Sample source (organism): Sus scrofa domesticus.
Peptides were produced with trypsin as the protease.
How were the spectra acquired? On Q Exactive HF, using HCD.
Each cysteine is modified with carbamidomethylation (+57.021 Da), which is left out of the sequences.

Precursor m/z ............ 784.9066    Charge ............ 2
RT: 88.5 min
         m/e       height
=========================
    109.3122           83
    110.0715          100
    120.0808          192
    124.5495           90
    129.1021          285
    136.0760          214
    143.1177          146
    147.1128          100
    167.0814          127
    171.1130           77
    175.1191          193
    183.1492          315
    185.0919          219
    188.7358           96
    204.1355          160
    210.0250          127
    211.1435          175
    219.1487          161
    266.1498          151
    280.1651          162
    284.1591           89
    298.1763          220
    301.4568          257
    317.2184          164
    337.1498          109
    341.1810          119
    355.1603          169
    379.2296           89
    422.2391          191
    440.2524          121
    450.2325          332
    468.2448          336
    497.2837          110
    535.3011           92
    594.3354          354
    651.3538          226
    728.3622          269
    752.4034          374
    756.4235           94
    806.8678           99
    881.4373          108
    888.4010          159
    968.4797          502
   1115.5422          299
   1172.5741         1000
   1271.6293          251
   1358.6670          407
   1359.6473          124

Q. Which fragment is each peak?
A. 120.0808: imm. F, 167.0814: PS-18 internal, 175.1191: y(1), 183.1492: a(2), 185.0919: PS internal, 211.1435: b(2), 266.1498: PSV-18 internal, 280.1651: b(3)-18, 284.1591: PSV internal, 298.1763: b(3), 341.1810: PSVG internal, 379.2296: b(4)-18, 497.2837: y(5), 594.3354: y(6), 651.3538: y(7), 728.3622: y(15)^2, 752.4034: y(8), 881.4373: y(9), 968.4797: y(10), 1115.5422: y(11), 1172.5741: y(12), 1271.6293: y(13), 1358.6670: y(14)

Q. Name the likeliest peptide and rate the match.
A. LPSVGFSETGPPGPAR
Estimated probability: 0.99

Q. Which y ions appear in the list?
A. y1, y5, y6, y7, y8, y9, y10, y11, y12, y13, y14 and y15.

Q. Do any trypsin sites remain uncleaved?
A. No missed sites.